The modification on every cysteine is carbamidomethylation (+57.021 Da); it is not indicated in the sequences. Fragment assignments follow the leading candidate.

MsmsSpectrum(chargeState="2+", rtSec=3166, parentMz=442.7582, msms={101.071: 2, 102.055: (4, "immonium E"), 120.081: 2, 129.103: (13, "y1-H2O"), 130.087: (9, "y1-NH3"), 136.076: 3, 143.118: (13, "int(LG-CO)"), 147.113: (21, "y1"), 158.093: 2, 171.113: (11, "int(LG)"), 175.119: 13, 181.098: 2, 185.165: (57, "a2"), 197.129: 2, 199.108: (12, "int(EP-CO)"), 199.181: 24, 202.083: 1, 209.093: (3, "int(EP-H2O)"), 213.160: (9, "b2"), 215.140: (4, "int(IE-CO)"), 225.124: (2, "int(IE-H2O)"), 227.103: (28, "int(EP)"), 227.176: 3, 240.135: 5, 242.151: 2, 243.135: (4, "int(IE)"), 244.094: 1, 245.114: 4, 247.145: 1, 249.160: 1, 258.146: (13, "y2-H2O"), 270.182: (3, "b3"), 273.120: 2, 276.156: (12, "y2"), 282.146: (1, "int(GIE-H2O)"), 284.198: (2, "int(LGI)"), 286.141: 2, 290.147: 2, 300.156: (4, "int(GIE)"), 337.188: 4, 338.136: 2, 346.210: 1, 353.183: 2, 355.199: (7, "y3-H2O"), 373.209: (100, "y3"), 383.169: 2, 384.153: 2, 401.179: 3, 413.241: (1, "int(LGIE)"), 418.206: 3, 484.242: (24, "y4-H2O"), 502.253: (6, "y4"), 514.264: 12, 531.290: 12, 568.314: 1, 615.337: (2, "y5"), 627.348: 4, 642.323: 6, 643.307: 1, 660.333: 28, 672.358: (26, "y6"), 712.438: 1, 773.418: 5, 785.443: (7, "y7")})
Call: VLGIEPEK (confidence 99%)
Modifications: none | Protein: Glycine--tRNA ligase alpha subunit (glyQ, Q8RH45) | Location: 98-105 | Organism: Fusobacterium nucleatum | Order not shown by the fragments: none
Probable co-eluting peptide: LIELQDR/2 at m/z 443.75, with y1 175.119, b2 227.176, y2 290.147, y3 418.206, y4 531.290, y5 660.333, y6 773.418

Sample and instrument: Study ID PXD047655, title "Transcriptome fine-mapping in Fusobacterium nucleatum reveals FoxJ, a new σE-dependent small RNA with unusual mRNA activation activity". This sample is of Fusobacterium nucleatum subsp. nucleatum ATCC 23726 origin. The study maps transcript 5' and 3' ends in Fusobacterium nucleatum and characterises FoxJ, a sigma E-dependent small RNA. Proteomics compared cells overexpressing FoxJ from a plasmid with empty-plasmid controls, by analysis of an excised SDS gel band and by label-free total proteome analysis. Proteins were digested with trypsin. Instrument used: Orbitrap Fusion. Fragmentation used: HCD.